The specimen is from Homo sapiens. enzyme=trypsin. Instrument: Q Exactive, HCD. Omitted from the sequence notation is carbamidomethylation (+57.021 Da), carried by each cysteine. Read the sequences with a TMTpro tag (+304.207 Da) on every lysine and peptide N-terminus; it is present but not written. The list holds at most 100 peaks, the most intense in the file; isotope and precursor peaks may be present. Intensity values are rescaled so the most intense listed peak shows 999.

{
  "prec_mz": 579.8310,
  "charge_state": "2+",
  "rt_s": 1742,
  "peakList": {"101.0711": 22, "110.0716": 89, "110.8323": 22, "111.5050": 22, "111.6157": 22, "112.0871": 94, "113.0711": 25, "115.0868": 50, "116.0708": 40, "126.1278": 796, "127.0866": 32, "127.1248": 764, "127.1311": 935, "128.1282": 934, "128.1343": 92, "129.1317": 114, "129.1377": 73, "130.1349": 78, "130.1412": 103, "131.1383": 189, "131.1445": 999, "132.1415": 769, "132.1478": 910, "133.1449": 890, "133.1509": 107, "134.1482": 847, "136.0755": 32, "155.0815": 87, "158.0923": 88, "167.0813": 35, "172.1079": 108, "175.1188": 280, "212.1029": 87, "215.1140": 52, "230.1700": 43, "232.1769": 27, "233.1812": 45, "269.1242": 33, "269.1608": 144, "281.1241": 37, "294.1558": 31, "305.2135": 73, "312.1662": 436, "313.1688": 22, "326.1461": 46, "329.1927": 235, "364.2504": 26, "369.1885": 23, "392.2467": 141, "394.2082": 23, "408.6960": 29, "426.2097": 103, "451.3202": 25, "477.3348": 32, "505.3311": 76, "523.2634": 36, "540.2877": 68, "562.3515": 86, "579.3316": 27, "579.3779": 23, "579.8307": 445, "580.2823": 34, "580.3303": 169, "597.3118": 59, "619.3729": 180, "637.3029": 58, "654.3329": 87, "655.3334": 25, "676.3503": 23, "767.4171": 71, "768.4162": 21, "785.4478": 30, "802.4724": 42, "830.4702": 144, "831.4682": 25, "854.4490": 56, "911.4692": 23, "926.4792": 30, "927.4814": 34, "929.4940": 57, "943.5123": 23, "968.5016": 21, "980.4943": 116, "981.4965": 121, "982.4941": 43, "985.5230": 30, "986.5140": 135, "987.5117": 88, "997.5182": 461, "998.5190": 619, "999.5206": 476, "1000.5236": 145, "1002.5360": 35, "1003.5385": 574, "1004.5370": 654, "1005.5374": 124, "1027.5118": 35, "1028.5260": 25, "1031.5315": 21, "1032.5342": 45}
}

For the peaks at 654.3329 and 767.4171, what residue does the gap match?
Taking the difference yields 113.0842, in agreement with leucine or isoleucine (L/I), residue mass 113.0841.

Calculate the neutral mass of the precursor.
1157.647 Da, calculated as (m/z − 1.00728) × 2.

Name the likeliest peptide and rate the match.
SIGGPNPGR
How sure: 99%

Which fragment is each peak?
y1 = 175.1188 | y3 = 329.1927 | y5 = 540.2877 | y6 = 597.3118 | y7 = 654.3329 | y8 = 767.4171 | b1 = 392.2467 | b2 = 505.3311 | b3 = 562.3515 | b4 = 619.3729 | b6 = 830.4702 | y1-NH3 = 158.0923 | y2-NH3 = 215.1140 | y3-NH3 = 312.1662 | y4-NH3 = 426.2097 | y5-NH3 = 523.2634 | y7-NH3 = 637.3029 | a1 = 364.2504 | a2 = 477.3348 | a6 = 802.4724 | precursor++ = 579.8307 | GGP internal = 212.1029 | GPN internal = 269.1242 | GGPN internal = 326.1461 | immonium R-NH3 = 112.0871 | cleaved tag = 305.2135 | reporter ion = 126.1278 | reporter ion = 127.1248 | reporter ion = 127.1311 | reporter ion = 128.1282 | reporter ion = 128.1343 | reporter ion = 129.1317 | reporter ion = 129.1377 | reporter ion = 130.1349 | reporter ion = 130.1412 | reporter ion = 131.1383 | reporter ion = 131.1445 | reporter ion = 132.1415 | reporter ion = 132.1478 | reporter ion = 133.1449 | reporter ion = 133.1509 | reporter ion = 134.1482 | y3-NH3 iso1 = 313.1688 | precursor++ iso1 = 580.3303 | y7 iso1 = 655.3334 | y8 iso1 = 768.4162 | b6 iso1 = 831.4682

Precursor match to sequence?
The calculated value is m/z 579.8312, and the resulting error is -0.3 ppm.